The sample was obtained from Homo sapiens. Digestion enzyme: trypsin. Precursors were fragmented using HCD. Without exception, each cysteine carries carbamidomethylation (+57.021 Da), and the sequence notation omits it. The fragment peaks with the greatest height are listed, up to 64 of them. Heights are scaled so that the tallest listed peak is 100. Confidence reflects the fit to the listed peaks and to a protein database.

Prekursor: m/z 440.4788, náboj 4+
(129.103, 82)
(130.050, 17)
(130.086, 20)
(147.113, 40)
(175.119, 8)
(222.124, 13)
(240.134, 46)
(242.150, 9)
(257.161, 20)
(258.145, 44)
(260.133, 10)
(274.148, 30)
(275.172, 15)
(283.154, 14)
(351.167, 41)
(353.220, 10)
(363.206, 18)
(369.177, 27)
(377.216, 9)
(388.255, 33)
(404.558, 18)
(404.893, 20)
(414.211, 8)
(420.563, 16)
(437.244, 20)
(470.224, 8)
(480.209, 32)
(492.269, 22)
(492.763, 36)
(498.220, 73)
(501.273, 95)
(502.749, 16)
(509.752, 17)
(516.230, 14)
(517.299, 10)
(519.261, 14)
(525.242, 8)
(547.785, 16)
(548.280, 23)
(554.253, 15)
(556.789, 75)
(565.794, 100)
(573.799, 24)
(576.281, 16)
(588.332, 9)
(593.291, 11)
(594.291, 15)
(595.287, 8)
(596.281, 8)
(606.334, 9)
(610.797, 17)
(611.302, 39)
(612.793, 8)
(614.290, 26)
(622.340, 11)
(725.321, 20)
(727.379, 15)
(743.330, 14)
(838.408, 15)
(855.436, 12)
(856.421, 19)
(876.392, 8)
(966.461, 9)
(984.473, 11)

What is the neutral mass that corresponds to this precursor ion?
M = (m/z − 1.00728) × 4 = 1757.886 Da.

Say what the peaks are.
y1+ (147.113), y2+ (275.172), y3+ (388.255), y4+ (517.299), y5+ (588.332), y7++ (437.244), y8++ (501.273), y9++ (565.794), y10++ (622.340), b2+ (258.145), b4+ (516.230), y1-H2O+ (129.103), y1-NH3+ (130.086), y2-H2O+ (257.161), y8-H2O++ (492.269), y8-NH3++ (492.763), y9-H2O++ (556.789), b2-H2O+ (240.134), b3-H2O+ (369.177), b4-H2O+ (498.220), b5-H2O+ (611.302), b10-H2O++ (612.793), internal-LQ (242.150), internal-EQR (414.211)

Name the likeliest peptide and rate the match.
EKEELEQREAELQK, 99%

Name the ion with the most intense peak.
The peak at m/z 565.794 comes from y9++, that is, the last 9 residues (EQREAELQK), charge 2+.

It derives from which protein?
Eukaryotic translation initiation factor 3 subunit A (EIF3A, Q14152), residues 590 to 603.

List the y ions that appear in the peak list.
y1, y2, y3, y4, y5, y7, y8, y9 and y10.